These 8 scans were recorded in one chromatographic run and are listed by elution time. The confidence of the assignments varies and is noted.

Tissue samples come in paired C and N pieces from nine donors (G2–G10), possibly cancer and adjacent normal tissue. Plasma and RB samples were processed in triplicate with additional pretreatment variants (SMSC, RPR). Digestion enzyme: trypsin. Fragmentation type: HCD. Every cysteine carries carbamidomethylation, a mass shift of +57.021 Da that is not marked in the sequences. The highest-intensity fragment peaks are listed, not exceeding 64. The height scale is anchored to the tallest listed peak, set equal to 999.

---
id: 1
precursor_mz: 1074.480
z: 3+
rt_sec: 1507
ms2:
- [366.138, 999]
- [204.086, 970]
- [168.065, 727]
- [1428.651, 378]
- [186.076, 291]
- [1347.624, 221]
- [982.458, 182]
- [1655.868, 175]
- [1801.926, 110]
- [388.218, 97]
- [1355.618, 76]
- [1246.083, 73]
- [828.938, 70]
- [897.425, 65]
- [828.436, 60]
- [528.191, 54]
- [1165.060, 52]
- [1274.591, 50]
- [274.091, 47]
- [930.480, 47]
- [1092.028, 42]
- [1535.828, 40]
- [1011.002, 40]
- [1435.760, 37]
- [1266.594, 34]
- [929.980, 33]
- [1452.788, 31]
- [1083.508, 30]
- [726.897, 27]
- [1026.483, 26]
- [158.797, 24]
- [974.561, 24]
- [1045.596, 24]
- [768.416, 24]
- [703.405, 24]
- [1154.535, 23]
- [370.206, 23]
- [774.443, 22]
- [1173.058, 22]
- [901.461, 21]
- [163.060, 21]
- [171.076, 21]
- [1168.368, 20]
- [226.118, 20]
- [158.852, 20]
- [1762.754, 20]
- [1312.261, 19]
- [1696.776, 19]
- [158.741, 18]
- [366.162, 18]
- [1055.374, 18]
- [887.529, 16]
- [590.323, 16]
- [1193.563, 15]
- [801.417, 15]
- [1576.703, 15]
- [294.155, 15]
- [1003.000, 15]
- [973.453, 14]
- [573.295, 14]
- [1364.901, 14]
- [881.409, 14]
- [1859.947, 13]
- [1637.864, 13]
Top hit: GVHN[+1768.6395]ASLALSASIGR, probability 90%
Modifications: an N-glycan of composition HexNAc4Hex5Fuc1 on N4; Elemental formula: C129H217N25O69; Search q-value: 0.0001
Peaks accounted for:
HexNAc-2H2O	168.065
HexNAc-H2O	186.076
HexNAc	204.086
b3	294.155
HexHexNAc	366.138
Hex2HexNAc	528.191
y6-NH3	573.295
y6	590.323
y7	703.405
Y0++	726.897
y8	774.443
Y1++	828.436
Y1++ 13C	828.938
y9	887.529
Y1+Fuc++	901.461
Y2++	929.980
Y2++ 13C	930.480
y10	974.561
Y2+Fuc++	1003.000
Y3++	1011.002
y11	1045.596
Y4++	1092.028
Y5++	1173.058
Y0	1452.788
Y1	1655.868
Y1+Fuc	1801.926

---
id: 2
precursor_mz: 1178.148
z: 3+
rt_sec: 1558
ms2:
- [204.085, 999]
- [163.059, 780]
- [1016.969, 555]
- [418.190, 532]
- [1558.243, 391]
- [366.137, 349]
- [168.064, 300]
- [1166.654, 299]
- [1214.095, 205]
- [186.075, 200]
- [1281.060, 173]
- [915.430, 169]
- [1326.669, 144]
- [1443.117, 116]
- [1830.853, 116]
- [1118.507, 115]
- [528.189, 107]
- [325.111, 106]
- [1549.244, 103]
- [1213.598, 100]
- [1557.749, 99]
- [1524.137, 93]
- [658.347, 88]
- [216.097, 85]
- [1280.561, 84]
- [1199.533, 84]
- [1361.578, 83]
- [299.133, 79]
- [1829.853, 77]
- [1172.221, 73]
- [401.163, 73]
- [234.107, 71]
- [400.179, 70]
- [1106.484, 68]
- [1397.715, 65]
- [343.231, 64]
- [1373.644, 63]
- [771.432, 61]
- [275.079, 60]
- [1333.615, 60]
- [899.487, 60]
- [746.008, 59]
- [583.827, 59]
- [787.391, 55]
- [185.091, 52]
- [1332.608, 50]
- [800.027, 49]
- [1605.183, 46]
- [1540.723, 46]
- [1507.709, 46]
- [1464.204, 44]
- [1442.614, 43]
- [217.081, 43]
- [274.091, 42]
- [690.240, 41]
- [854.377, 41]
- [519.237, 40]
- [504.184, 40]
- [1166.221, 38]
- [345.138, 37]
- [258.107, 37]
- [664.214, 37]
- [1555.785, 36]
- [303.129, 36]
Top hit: NCSAACPGLQLSNNPVK plus an N-glycan near 1703 Da; its composition is open, probability 90%
Peaks accounted for:
HexNAc-2H2O	168.064
HexNAc-H2O	186.075
HexNAc	204.085
b2	275.079
y3	343.231
HexHexNAc	366.137
b5	504.184
Hex2HexNAc	528.189
y11++	583.827
y6	658.347
b6	664.214
Y2+++	746.008
y7	771.432
Y3+++	800.027
y8	899.487
Y0++	915.430
Y1++	1016.969
Y2++	1118.507
y11	1166.654
Y3++	1199.533
Y4++	1280.561
Y4++ 13C	1281.060
y12	1326.669
Y5++	1361.578
y13	1397.715
y15	1555.785
Y0	1829.853
Y0 13C	1830.853

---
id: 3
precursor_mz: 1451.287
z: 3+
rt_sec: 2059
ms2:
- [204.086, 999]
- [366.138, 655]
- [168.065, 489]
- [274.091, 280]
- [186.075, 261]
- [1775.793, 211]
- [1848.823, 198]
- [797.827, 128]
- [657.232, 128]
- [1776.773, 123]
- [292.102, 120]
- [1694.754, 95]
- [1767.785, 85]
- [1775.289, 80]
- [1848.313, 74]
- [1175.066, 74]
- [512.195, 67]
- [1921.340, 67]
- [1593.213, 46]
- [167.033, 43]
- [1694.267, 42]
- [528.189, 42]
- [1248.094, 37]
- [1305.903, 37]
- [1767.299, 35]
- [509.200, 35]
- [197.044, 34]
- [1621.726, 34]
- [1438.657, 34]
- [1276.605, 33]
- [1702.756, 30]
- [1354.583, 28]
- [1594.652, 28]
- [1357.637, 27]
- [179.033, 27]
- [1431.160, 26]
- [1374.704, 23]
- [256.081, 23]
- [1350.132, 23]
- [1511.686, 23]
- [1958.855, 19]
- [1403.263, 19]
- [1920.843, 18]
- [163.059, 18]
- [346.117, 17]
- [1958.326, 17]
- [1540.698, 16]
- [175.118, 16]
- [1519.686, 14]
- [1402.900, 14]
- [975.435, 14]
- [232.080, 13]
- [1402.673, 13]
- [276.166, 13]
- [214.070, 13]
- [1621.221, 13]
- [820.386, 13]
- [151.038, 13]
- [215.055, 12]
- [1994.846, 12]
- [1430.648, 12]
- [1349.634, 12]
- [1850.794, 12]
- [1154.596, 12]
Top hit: no peptide assigned

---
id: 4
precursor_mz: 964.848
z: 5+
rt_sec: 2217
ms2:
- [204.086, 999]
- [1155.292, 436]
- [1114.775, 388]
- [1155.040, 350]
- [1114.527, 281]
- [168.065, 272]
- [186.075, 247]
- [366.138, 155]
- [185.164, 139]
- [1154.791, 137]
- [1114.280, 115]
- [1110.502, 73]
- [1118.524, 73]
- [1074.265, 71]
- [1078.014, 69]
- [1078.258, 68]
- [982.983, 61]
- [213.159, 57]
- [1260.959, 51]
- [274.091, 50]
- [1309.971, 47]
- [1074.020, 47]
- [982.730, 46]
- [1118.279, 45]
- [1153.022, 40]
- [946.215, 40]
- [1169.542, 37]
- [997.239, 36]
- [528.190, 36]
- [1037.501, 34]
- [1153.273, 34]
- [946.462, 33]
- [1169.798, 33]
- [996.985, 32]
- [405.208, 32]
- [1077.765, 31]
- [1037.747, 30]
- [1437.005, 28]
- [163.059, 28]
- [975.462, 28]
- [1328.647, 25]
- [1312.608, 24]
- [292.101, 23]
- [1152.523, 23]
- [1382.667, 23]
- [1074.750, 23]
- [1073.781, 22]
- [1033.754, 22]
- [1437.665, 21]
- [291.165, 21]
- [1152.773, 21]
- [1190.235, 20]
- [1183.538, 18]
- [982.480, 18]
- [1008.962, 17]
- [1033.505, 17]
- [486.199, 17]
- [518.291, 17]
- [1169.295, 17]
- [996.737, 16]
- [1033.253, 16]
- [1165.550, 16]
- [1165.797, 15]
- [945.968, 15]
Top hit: no peptide assigned

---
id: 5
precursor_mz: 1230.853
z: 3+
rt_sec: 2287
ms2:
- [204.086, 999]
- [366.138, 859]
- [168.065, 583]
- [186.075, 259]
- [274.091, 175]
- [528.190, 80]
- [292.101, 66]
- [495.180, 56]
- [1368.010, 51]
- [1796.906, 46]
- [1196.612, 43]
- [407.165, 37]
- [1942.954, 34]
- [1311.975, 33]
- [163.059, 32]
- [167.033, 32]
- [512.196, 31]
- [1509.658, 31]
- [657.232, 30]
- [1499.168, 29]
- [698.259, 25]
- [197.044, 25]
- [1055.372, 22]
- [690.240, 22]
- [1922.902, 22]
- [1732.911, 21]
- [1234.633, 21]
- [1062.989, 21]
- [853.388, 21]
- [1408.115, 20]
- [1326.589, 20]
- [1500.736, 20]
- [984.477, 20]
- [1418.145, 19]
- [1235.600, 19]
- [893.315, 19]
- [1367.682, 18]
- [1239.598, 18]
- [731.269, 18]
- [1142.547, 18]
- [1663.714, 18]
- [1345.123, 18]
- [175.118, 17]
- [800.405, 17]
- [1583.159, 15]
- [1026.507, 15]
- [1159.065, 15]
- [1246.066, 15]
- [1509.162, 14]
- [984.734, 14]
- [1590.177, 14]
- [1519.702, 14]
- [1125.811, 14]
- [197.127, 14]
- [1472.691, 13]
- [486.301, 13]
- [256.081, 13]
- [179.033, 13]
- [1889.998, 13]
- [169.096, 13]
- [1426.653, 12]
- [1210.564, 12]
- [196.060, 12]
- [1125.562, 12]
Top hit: no confident match

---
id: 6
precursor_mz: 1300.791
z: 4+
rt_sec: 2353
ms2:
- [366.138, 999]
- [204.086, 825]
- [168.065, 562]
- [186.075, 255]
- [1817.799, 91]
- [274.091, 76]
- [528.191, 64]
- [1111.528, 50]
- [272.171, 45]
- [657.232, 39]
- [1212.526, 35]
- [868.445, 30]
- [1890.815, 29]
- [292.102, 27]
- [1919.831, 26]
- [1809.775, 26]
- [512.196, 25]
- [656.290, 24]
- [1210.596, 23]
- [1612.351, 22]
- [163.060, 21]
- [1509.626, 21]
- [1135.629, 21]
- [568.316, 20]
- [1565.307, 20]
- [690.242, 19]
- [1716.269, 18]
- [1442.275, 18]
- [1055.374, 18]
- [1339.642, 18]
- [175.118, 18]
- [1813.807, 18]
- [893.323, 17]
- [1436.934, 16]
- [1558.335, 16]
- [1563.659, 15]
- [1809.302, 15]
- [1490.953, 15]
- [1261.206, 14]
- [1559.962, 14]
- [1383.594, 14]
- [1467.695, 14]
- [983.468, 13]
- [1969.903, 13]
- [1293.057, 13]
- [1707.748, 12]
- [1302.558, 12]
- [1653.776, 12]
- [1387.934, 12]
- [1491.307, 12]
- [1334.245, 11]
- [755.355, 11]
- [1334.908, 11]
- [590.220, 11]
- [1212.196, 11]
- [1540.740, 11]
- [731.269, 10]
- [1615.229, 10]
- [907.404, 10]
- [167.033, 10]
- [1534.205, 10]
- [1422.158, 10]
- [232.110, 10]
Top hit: CVSNESQSLDDNLGVCWQEVGADLVCSHPR plus an N-glycan near 1769 Da; its composition is open, probability 90%
Peaks accounted for:
HexNAc-2H2O	168.065
y1	175.118
HexNAc-H2O	186.075
HexNAc	204.086
a2	232.110
y2	272.171
HexHexNAc	366.138
HexHexNAcFuc	512.196
Hex2HexNAc	528.191
b5	590.220
y5	656.290
y6	755.355
y7	868.445
y15++	907.404
y8	983.468
y10	1111.528
y11	1210.596
Y1+++	1212.196
Y1+++ 13C	1212.526
y12	1339.642
Y4+++	1387.934
y13	1467.695
y14	1653.776
y15	1813.807
Y1++	1817.799
Y1+Fuc++	1890.815
y17	1969.903

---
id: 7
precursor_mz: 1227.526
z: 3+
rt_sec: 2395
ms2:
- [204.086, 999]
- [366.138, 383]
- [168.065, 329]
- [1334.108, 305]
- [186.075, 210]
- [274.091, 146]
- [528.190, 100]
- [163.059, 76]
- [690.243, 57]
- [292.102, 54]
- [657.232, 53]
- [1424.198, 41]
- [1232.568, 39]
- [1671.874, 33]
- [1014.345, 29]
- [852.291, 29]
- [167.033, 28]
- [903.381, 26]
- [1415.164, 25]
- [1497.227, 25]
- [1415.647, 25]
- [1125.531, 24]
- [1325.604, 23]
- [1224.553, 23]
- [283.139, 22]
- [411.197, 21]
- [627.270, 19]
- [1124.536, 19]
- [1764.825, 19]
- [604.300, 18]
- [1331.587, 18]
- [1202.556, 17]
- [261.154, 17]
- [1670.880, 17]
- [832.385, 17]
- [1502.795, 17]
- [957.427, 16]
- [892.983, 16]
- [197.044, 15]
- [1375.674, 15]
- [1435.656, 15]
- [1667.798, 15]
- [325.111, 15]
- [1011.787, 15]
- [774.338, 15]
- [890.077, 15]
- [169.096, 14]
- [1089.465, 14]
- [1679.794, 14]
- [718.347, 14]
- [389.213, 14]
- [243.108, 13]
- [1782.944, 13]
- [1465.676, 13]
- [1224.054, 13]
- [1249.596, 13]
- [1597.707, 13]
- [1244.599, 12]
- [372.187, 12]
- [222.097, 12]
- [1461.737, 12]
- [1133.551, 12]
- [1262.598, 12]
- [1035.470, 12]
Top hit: TDPANQFEWLESTLNNSQQNK with an N-glycan of about 1216 Da, composition not settled, probability 90%
Peaks accounted for:
HexNAc-2H2O	168.065
internal-PA	169.096
HexNAc-H2O	186.075
HexNAc	204.086
internal-NQ	243.108
y2	261.154
internal-PAN	283.139
HexHexNAc	366.138
y3-NH3	372.187
y3	389.213
internal-PANQ	411.197
Hex2HexNAc	528.190
y5	604.300
b6	627.270
y6	718.347
b7	774.338
y7	832.385
b8	903.381
Y2+++	957.427
b9	1089.465
y19++	1124.536
y10	1133.551
b10	1202.556
Y0++	1232.568
y11-H2O	1244.599
y11	1262.598
b11	1331.587
Y1++	1334.108
y12	1375.674
Y2++	1435.656
Y4++	1597.707

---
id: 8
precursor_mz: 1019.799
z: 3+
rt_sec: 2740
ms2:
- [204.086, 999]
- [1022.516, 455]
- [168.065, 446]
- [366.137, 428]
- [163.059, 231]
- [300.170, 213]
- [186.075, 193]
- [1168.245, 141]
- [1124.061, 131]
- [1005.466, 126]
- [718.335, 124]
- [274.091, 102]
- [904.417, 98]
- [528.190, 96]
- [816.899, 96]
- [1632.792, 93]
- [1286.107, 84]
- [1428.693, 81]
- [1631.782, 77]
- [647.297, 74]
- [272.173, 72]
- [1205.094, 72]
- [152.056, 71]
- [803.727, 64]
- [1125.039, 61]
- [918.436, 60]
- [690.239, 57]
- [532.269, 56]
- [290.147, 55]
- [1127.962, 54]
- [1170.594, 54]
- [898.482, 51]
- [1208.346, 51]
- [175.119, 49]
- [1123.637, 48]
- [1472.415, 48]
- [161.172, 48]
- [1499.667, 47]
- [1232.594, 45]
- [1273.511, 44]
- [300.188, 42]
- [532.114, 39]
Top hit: LWLPVN[+1216.4229]LTWADLEDR, probability 90%
Modifications: an N-glycan of composition HexNAc2Hex5 on N6; Elemental formula: C132H205N23O59; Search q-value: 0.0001
Peaks accounted for:
HexNAc-2H2O	168.065
y1	175.119
HexNAc-H2O	186.075
HexNAc	204.086
a2	272.173
y2	290.147
b2	300.170
HexHexNAc	366.137
Hex2HexNAc	528.190
y4	532.269
y5	647.297
y6	718.335
Y3+++	803.727
y7	904.417
y8	1005.466
Y1++	1022.516
b9	1123.637
Y2++	1124.061
Y3++	1205.094
y10	1232.594
Y4++	1286.107
y12	1428.693